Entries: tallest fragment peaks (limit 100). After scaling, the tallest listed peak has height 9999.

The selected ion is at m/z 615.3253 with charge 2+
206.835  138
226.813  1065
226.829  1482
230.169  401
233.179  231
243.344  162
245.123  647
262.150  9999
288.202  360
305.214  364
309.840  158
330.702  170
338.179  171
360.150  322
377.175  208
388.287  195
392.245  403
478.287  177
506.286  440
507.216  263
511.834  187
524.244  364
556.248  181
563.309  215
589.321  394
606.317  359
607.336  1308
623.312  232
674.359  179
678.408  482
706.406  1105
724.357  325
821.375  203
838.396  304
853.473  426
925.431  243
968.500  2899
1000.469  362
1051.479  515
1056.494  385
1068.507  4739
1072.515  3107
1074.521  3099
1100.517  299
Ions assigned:
245.123	y2-NH3
262.150	y2
305.214	intact tag
360.150	y3-NH3
377.175	y3
392.245	b1
478.287	a2
506.286	b2
507.216	y4-NH3
524.244	y4
589.321	b3-H2O
606.317	precursor-H2O++
607.336	b3
623.312	y5
678.408	a4
706.406	b4
724.357	y6
821.375	y7-NH3
838.396	y7
853.473	b5
968.500	b6
Likeliest peptide: (+304.21)-SNTVFDSR
Assignment confidence: very strong, 99%
Error: -1.0 ppm | Intensity explained: 54% | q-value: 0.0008 | Organism: Bdellovibrio bacteriovorus | Neutral mass: 1228.636 Da

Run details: Organism of origin: Bdellovibrio bacteriovorus HD100. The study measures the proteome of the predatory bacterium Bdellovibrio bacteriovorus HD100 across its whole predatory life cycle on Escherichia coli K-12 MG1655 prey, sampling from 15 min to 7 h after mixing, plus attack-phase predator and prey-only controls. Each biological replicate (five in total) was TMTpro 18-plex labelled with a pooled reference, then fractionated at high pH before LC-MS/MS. Recorded for this sample: strain: HD100 and K-12 MG1655; material: cell pellet; genotype: wild type; medium: Ca/HEPES buffer. The proteins had been digested by trypsin. The experiment used Orbitrap Fusion Lumos as its mass spectrometer.